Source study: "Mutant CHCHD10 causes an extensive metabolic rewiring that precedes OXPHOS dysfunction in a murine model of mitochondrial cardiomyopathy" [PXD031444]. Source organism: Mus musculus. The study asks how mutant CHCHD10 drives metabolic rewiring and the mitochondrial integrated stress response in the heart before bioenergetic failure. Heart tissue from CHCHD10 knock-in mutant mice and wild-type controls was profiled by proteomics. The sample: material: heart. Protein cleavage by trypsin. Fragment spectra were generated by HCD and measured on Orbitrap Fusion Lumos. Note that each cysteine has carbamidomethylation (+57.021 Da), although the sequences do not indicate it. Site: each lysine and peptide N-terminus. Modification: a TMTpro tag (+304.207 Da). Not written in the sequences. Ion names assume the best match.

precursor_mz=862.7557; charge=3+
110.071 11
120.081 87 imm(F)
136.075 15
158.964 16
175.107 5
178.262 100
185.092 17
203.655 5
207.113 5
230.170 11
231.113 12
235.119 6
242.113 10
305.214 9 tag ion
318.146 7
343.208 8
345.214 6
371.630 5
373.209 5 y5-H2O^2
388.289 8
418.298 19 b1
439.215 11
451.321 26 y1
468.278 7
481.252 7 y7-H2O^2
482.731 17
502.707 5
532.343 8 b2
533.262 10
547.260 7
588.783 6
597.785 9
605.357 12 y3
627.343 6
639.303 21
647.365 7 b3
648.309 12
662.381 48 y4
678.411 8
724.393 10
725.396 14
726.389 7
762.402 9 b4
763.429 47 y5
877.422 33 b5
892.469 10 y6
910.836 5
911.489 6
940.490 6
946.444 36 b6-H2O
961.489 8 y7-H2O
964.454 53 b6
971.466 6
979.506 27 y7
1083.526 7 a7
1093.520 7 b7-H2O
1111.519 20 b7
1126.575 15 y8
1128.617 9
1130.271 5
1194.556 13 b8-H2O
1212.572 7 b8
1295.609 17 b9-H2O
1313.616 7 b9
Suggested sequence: INDDDSFTTFFSETGN[Ammonia-loss]GK (confidence 0.75)